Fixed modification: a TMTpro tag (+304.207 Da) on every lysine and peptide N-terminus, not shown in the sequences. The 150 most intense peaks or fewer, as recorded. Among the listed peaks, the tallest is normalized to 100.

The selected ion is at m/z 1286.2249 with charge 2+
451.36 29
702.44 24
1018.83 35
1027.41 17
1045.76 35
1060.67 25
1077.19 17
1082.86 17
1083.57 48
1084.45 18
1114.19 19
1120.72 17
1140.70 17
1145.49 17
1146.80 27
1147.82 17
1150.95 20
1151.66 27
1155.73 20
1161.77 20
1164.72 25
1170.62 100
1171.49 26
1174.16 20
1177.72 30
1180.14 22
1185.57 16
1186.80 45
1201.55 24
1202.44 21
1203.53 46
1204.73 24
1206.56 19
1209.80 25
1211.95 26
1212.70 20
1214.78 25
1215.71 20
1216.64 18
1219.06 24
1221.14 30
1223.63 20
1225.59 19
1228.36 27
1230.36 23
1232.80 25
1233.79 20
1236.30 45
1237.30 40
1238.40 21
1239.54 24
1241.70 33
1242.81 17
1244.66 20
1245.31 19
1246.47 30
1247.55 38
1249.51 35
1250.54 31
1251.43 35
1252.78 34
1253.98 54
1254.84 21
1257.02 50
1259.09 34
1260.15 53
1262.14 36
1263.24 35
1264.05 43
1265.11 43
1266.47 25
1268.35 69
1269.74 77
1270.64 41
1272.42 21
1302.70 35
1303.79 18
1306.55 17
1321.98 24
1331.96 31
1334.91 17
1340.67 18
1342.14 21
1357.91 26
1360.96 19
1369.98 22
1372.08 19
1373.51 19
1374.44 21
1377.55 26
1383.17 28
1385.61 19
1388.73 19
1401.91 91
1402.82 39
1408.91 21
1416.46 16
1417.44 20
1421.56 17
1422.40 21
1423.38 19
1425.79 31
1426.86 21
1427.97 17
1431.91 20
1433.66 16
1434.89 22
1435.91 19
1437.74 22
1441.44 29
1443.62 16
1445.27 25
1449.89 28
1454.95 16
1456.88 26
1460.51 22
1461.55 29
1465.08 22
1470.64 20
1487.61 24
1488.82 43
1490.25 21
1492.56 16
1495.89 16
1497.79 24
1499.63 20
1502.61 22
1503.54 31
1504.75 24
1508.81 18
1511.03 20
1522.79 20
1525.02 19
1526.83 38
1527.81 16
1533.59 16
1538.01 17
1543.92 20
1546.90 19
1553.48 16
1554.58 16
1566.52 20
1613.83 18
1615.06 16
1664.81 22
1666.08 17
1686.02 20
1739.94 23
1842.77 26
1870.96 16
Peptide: VLGQLTETGVVSPEQFMK
Match confidence: 99%
PTMs: only the fixed ones
Monoisotopic mass: 2570.4275 Da
Mass error: +3.0 ppm
Intensity explained: 21%
From protein: Glucosamine 6-phosphate N-acetyltransferase (GNPNAT1, Q96EK6)
Position in protein: 56-73
Residues the ladder does not order: V1-Q4, L5-E7, P13-M17
What each peak is: 451.36 (y1); 702.44 (b4); 1045.76 (b7); 1083.57 (y6); 1084.45 (y6 isotope); 1146.80 (b8); 1147.82 (b8 isotope); 1170.62 (y7); 1171.49 (y7 isotope); 1203.53 (b9); 1204.73 (b9 isotope); 1269.74 (y8); 1270.64 (y8 isotope); 1302.70 (b10); 1303.79 (b10 isotope); 1401.91 (b11); 1402.82 (b11 isotope); 1425.79 (y10); 1426.86 (y10 isotope); 1488.82 (b12); 1526.83 (y11); 1527.81 (y11 isotope)

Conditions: Sample source (organism): Homo sapiens. Experimental condition: strain: HEK293T; material: cultured cells; extract: AHA-labelled newly synthesized proteins, streptavidin enrichment. Protein cleavage by trypsin. Acquired on Orbitrap Fusion Lumos with CID. Fragment m/z values are accurate only to about 0.5.